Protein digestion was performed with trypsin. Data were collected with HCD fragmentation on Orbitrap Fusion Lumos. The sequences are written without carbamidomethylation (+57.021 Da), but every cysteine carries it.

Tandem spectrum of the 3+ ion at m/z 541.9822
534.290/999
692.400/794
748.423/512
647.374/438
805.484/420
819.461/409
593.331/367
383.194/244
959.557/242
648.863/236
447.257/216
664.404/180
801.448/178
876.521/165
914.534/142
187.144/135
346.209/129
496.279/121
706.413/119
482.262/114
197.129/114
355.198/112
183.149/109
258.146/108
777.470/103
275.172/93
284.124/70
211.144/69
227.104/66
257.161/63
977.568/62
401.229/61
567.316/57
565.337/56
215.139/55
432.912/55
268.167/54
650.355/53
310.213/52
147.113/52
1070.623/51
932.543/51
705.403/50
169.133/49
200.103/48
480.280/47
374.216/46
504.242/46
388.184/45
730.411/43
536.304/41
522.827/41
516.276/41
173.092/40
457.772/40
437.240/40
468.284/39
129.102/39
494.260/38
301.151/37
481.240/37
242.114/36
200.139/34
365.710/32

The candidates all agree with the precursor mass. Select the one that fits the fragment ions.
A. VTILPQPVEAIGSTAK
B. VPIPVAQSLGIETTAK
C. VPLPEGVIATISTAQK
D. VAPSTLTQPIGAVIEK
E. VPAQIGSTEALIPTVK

Answer: C
Series b and y, matched ions: 3 for A, 3 for B, 16 for C, 3 for D and 3 for E.

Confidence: 99%
What each peak is: y1-18 = 129.102 | y1 = 147.113 | a2 = 169.133 | int AT = 173.092 | int PL-28 = 183.149 | int TI-28 = 187.144 | b2 = 197.129 | int AQ = 200.103 | int PL = 211.144 | int TI = 215.139 | int PE = 227.104 | y2-18 = 257.161 | y2-17 = 258.146 | y2 = 275.172 | int PEG = 284.124 | int TAQ = 301.151 | b3 = 310.213 | y3 = 346.209 | y7-18^2 = 365.710 | int PEGV = 383.194 | int STAQ = 388.184 | y8-18^2 = 401.229 | int PLPE = 437.240 | y4 = 447.257 | y9-18^2 = 457.772 | int PLPEG = 494.260 | int PEGVI = 496.279 | y5-18 = 516.276 | y5 = 534.290 | a6 = 565.337 | int PEGVIA = 567.316 | b6 = 593.331 | y6 = 647.374 | y13-18^2 = 648.863 | a7 = 664.404 | b7 = 692.400 | y14-18^2 = 705.403 | y7-18 = 730.411 | y7 = 748.423 | y8-18 = 801.448 | b8 = 805.484 | y8 = 819.461 | b9 = 876.521 | y9-18 = 914.534 | y9 = 932.543 | b10-18 = 959.557 | b10 = 977.568 | y11-18 = 1070.623